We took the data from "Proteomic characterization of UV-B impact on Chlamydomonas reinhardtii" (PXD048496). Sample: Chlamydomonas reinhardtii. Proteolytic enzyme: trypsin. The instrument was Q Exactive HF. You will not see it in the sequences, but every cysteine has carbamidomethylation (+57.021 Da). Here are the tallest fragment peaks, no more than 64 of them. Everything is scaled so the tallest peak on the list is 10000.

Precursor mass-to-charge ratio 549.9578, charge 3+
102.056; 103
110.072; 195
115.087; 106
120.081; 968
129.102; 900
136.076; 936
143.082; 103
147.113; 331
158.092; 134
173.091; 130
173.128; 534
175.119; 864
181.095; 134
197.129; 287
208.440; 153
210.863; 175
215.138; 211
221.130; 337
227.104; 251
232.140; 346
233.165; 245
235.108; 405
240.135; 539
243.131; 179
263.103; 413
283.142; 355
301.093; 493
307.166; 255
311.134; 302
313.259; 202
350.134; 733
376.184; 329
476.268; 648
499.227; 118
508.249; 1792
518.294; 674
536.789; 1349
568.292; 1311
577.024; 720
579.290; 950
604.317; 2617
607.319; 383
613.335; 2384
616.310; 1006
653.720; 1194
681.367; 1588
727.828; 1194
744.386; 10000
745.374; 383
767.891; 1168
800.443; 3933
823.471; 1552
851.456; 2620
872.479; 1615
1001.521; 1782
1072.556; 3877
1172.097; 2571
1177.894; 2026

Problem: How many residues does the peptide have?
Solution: 14 residues long.

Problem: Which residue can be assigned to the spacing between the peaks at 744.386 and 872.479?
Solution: The observed gap, 128.093, agrees with the residue mass of lysine (K), 128.095.

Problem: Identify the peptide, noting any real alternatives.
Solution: {"LSDFLAEKPELTER": "secure"}

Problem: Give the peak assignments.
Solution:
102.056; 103 imm. E
110.072; 195 ?
115.087; 106 ?
120.081; 968 imm. F
129.102; 900 ?
136.076; 936 ?
143.082; 103 ?
147.113; 331 ?
158.092; 134 y1-NH3
173.091; 130 ?
173.128; 534 a2
175.119; 864 y1
181.095; 134 ?
197.129; 287 int. LT-H2O
208.440; 153 ?
210.863; 175 ?
215.138; 211 int. LT
221.130; 337 ?
227.104; 251 int. PE
232.140; 346 ?
233.165; 245 ?
235.108; 405 int. DF-CO
240.135; 539 ?
243.131; 179 int. EL
263.103; 413 int. DF
283.142; 355 ?
301.093; 493 ?
307.166; 255 ?
311.134; 302 ?
313.259; 202 ?
350.134; 733 int. SDF
376.184; 329 int. DFL
476.268; 648 ?
499.227; 118 ?
508.249; 1792 ?
518.294; 674 y4
536.789; 1349 y9++
568.292; 1311 ?
577.024; 720 ?
579.290; 950 ?
604.317; 2617 ?
607.319; 383 ?
613.335; 2384 b11-H2O++
616.310; 1006 ?
653.720; 1194 ?
681.367; 1588 ?
727.828; 1194 ?
744.386; 10000 y6
745.374; 383 ?
767.891; 1168 y13++
800.443; 3933 ?
823.471; 1552 ?
851.456; 2620 ?
872.479; 1615 y7
1001.521; 1782 b9
1072.556; 3877 y9
1172.097; 2571 ?
1177.894; 2026 ?

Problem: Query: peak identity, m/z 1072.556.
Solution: Identity of m/z 1072.556: y9 - the last 9 residues (AEKPELTER), charge 1+.

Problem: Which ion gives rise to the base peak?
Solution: That peak, m/z 744.386, is y6: the last 6 residues (PELTER), charge 1+.

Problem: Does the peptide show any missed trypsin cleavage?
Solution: Missed cleavages: none.